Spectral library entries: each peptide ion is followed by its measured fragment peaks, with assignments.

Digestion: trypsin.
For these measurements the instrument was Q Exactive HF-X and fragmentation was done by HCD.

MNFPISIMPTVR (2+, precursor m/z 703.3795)
peak(104.055, 23) immonium M
peak(112.618, 4)
peak(120.083, 16) immonium F
peak(129.104, 7)
peak(130.088, 3)
peak(133.087, 4)
peak(134.098, 3)
peak(136.077, 9)
peak(143.120, 6)
peak(147.115, 5)
peak(171.115, 4)
peak(173.131, 11) int(IS-CO)
peak(175.121, 6) y1
peak(183.152, 23) int(PI-CO)
peak(199.147, 3)
peak(201.072, 6)
peak(201.126, 14) int(IS)
peak(211.146, 12) int(PI)
peak(216.102, 3)
peak(217.138, 4) int(FP-CO)
peak(218.098, 5) a2
peak(229.067, 8) b2-NH3
peak(229.122, 4)
peak(234.127, 4)
peak(244.169, 5)
peak(245.133, 8) int(FP)
peak(246.094, 95) b2
peak(260.201, 5)
peak(270.185, 4)
peak(280.168, 3) int(PIS-H2O)
peak(286.142, 10)
peak(291.174, 10)
peak(298.180, 5) int(PIS)
peak(300.160, 3)
peak(300.922, 7)
peak(315.233, 8)
peak(348.140, 4)
peak(358.217, 4) y3-NH3
peak(365.169, 4) a3
peak(371.234, 3)
peak(376.137, 3) b3-NH3
peak(387.169, 3)
peak(393.164, 20) b3
peak(399.228, 5)
peak(417.352, 4)
peak(472.294, 21) y4
peak(473.190, 4) b4-NH3
peak(498.296, 5) y9-H2O(2+)
peak(507.300, 22) y9(2+)
peak(542.799, 4)
peak(580.838, 13) y10(2+)
peak(603.336, 26) y5
peak(618.328, 4)
peak(632.360, 4)
peak(716.423, 15) y6
peak(717.412, 9)
peak(769.872, 4)
peak(803.454, 57) y7
peak(916.540, 21) y8
peak(988.479, 4)
peak(989.506, 3)
peak(1013.594, 100) y9
peak(1084.588, 9)
peak(1160.664, 10) y10
Reliability: almost certain

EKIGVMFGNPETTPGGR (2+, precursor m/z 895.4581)
peak(110.073, 29)
peak(129.104, 10)
peak(136.077, 6)
peak(175.121, 10) y1
peak(223.158, 5)
peak(239.117, 7)
peak(240.137, 12) b2-H2O
peak(251.153, 13)
peak(258.148, 7) b2
peak(292.106, 7)
peak(300.937, 11)
peak(310.117, 15)
peak(318.122, 6)
peak(336.134, 23)
peak(352.202, 7)
peak(354.145, 100)
peak(363.201, 5)
peak(371.233, 8) b3
peak(386.220, 11) y4
peak(420.225, 23)
peak(439.236, 12)
peak(467.231, 54)
peak(491.264, 32)
peak(509.315, 4) b5-H2O
peak(515.261, 5)
peak(550.268, 11)
peak(568.280, 24)
peak(604.351, 13)
peak(678.331, 10)
peak(696.342, 9)
peak(732.409, 11)
peak(759.350, 6)
peak(778.415, 8)
peak(779.403, 5)
peak(787.419, 41) b7-H2O
peak(810.391, 8)
peak(814.413, 17) y8
peak(833.460, 23)
peak(837.943, 18)
peak(877.433, 12)
peak(878.425, 14)
peak(886.453, 46) precursor-H2O(2+)
peak(886.949, 57) precursor-NH3(2+)
peak(936.507, 6)
peak(957.453, 8)
peak(980.528, 18)
peak(985.475, 14) y10
peak(1011.464, 7)
peak(1094.572, 32)
peak(1132.552, 13) y11
peak(1133.542, 6)
peak(1186.551, 5)
peak(1205.595, 6)
peak(1222.636, 34)
peak(1263.592, 20) y12
peak(1299.646, 8)
peak(1306.651, 6)
peak(1323.682, 85)
peak(1370.672, 5)
peak(1371.659, 5)
peak(1419.700, 15)
peak(1420.680, 8)
peak(1436.765, 33)
peak(1532.751, 6)
Reliability: almost certain

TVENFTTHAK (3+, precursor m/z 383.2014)
peak(101.073, 10)
peak(102.057, 9) immonium E
peak(104.054, 2)
peak(110.073, 12) immonium H
peak(120.083, 33) immonium F
peak(128.109, 6)
peak(129.104, 13) y1-H2O
peak(130.088, 4) y1-NH3
peak(147.115, 8) y1
peak(155.120, 5)
peak(173.131, 100) a2
peak(175.121, 4)
peak(181.063, 4)
peak(183.115, 3) b2-H2O
peak(199.074, 3)
peak(201.126, 23) b2
peak(209.058, 2)
peak(209.106, 4) int(HA)
peak(209.141, 4)
peak(216.101, 2) int(EN-CO)
peak(218.085, 2)
peak(218.153, 8) y2
peak(226.085, 10) int(EN-H2O)
peak(227.069, 2)
peak(229.121, 5) int(VE)
peak(234.127, 4)
peak(237.138, 11)
peak(239.117, 7) int(TH)
peak(244.096, 8) int(EN)
peak(249.127, 2) int(FT)
peak(252.112, 2)
peak(279.160, 2) y5(2+)
peak(291.137, 1)
peak(300.925, 2)
peak(310.153, 4) int(THA)
peak(312.184, 2)
peak(328.134, 2)
peak(333.153, 3)
peak(340.165, 2) int(TTH)
peak(345.161, 2)
peak(352.695, 4) y6(2+)
peak(355.213, 11) y3
peak(363.193, 2)
peak(365.144, 6)
peak(373.152, 2)
peak(409.717, 3) y7(2+)
peak(411.203, 3) int(TTHA)
peak(417.020, 2)
peak(438.250, 2) y4-H2O
peak(444.216, 2) b4
peak(447.716, 3)
peak(456.264, 16) y4
peak(456.722, 7) b8-H2O(2+)
peak(465.232, 11) y8-H2O(2+)
peak(474.243, 2) y8(2+)
peak(487.241, 2)
peak(557.313, 22) y5
peak(686.368, 2) y6-H2O
peak(704.382, 14) y6
peak(801.387, 2)
peak(818.426, 6) y7
peak(829.396, 3)
peak(830.386, 2)
peak(947.466, 2) y8
Reliability: almost certain